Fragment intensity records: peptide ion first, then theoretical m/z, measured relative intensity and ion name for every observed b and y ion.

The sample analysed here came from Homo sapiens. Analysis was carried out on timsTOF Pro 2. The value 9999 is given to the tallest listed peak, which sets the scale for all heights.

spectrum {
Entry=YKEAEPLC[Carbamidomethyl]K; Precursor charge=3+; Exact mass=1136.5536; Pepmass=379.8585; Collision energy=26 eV
259.144 6088 = y4^2
292.166 2298 = b2
307.143 9999 = y2
359.184 1008 = y6^2
420.228 2097 = y3
421.208 3266 = b3
492.245 4113 = b4
517.280 5000 = y4
}

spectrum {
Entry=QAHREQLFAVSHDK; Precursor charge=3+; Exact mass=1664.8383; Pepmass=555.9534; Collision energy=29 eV
328.672 9999 = y6^2
375.686 5185 = b6^2
432.228 4812 = b7^2
486.231 4860 = y4
505.762 2663 = b8^2
585.299 5795 = y5
656.336 6684 = y6
665.349 5000 = y11^2
733.879 6777 = y12^2
750.364 3972 = b6
769.397 6259 = y13^2
803.405 2802 = y7
863.448 2898 = b7
916.489 4438 = y8
1180.622 2756 = b10
}

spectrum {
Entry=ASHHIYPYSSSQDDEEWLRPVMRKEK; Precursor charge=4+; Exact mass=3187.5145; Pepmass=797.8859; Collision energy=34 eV
355.174 7172 = b6^2
403.701 6196 = b7^2
433.194 7802 = b4
485.233 6391 = b8^2
528.749 4438 = b9^2
546.278 4731 = b5
572.265 6830 = b10^2
615.781 6879 = b11^2
671.892 3464 = y10^2
679.810 5512 = b12^2
709.342 9999 = b6
736.414 3999 = y11^2
737.323 4975 = b13^2
806.394 2585 = b7
858.448 6733 = y13^2
859.358 3269 = b15^2
887.513 2927 = y7
915.962 6147 = y14^2
969.458 5561 = b8
979.991 3562 = y15^2
1016.919 5805 = b17^2
1023.507 4633 = y16^2
1056.490 4096 = b9
1067.023 5122 = y17^2
1110.539 5122 = y18^2
1143.522 2780 = b10
1192.071 4340 = y19^2
1230.554 2585 = b11
1240.597 4975 = y20^2
}